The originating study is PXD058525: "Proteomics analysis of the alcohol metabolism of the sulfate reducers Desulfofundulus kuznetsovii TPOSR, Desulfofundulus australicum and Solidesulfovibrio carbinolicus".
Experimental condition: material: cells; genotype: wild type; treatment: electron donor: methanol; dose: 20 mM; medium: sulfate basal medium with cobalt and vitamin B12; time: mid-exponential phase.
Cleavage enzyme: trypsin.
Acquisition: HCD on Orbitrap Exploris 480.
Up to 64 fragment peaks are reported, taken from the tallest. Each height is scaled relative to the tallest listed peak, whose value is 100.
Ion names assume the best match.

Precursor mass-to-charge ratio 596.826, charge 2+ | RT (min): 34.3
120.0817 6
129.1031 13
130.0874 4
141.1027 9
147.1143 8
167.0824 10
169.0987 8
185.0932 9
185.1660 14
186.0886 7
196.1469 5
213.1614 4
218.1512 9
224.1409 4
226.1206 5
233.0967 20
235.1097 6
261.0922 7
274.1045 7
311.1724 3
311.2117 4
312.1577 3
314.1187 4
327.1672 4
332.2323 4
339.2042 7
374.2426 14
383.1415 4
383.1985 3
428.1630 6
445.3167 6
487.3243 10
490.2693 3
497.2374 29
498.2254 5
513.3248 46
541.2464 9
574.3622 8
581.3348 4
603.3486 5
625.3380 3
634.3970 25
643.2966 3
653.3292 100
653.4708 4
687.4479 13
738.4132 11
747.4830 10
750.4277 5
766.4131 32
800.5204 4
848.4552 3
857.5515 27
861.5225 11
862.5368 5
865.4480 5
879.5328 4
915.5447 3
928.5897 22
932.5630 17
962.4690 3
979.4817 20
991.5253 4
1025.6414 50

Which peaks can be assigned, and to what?
m/z 147.1143: y1
m/z 218.1512: y2
m/z 374.2426: y4
m/z 487.3243: y5
m/z 634.3970: y6
m/z 747.4830: y7
m/z 861.5225: y8
m/z 932.5630: y9
m/z 261.0922: b2
m/z 129.1031: y1-H2O
m/z 130.0874: y1-NH3
m/z 915.5447: y9-NH3
m/z 314.1187: b3-H2O
m/z 428.1630: b4-H2O
m/z 541.2464: b5-H2O
m/z 233.0967: a2
m/z 120.0817: imm F

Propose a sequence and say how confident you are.
- EMANLFLGVAK | secure